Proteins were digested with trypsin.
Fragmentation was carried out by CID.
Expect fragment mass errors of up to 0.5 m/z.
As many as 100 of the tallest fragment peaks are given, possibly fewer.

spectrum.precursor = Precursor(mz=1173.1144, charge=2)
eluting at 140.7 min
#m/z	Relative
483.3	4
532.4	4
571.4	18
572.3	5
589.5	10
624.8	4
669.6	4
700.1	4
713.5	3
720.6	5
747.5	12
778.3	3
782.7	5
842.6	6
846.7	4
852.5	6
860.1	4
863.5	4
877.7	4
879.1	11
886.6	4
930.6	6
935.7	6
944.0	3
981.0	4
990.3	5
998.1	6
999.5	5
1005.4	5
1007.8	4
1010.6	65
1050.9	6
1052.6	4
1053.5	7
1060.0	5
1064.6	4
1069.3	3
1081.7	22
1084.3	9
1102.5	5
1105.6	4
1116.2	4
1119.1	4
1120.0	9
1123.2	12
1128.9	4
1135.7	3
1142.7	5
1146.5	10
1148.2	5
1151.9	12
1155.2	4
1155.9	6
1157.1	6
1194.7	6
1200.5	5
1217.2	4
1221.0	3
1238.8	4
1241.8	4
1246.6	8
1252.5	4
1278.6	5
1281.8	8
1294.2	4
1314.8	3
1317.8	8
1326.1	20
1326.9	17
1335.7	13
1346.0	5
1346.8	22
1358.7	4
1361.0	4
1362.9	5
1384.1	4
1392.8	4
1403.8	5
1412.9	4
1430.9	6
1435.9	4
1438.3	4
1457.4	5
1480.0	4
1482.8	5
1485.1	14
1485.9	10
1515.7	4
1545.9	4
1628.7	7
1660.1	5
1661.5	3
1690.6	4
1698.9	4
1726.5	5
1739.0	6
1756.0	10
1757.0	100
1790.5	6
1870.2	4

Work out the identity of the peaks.
669.6  y5
1010.6  y8 +PML
1081.7  y9 +A
1194.7  y10 +L
1281.8  y11 +S
1757.0  y15
879.1  y15 2+
1870.2  y16 +I
589.5  b6
1335.7  b13
1739.0  y15-H2O
571.4  b6-H2O
1246.6  b12-H2O
1317.8  b13-H2O
572.3  b6-H2O isotope

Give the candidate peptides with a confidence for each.
1. GFTVAIPNYTSLAPMLEQLNR[Label:13C(6)15N(4)] | high

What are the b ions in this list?
b6 and b13.

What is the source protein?
Lipid II isoglutaminyl synthase (glutamine-hydrolyzing) subunit MurT (murT, A0A0H3JUU7), residues 410 to 430.

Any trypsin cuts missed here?
Missed sites: 0.